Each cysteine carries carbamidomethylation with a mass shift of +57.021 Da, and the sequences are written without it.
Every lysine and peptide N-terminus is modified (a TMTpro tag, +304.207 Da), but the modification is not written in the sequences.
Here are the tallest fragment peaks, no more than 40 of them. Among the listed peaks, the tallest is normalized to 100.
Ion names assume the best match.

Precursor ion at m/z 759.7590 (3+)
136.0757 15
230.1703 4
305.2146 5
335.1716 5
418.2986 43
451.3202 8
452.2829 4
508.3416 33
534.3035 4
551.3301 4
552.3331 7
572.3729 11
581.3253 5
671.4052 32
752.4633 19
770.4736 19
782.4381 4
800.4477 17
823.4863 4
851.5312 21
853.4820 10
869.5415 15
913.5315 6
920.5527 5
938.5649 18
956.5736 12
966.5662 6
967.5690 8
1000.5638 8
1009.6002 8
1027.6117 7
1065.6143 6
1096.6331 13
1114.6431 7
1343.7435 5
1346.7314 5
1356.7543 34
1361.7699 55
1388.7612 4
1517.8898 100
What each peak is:
451.3202,y1+ +K
508.3416,y2+ +G
671.4052,y3+ +Y
800.4477,y4+ +E
913.5315,y5+ +L
1000.5638,y6+ +S
418.2986,b1+ +L
572.3729,b3+ +PG
770.4736,b5+ +PT
869.5415,b6+ +V
956.5736,b7+ +S
1027.6117,b8+ +A
1114.6431,b9+ +S
782.4381,y4-H2O+
752.4633,b5-H2O+
851.5312,b6-H2O+
938.5649,b7-H2O+
1009.6002,b8-H2O+
1096.6331,b9-H2O+
1346.7314,b11-H2O+
136.0757,immonium Y
305.2146,cleaved tag
Assignment: LPGPTVSASYSLEYGK, confident
PTMs: only the fixed ones
Molecular formula: C92[13C]14H167N19[15N]4O31
Calculated mass: 2276.2549 Da
Precursor error: +0.1 ppm
Share of listed intensity explained: 55%
Order not fixed by the main ion series: P2-G3, P4-T5

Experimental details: Sample origin: Rattus norvegicus. Conditions of this sample: material: hippocampus; time: young adult (8 weeks old at start); tmt mix: ethanol gavage and water gavage rats; fraction: 10. The proteins underwent trypsin digestion. The data come from Q Exactive HF.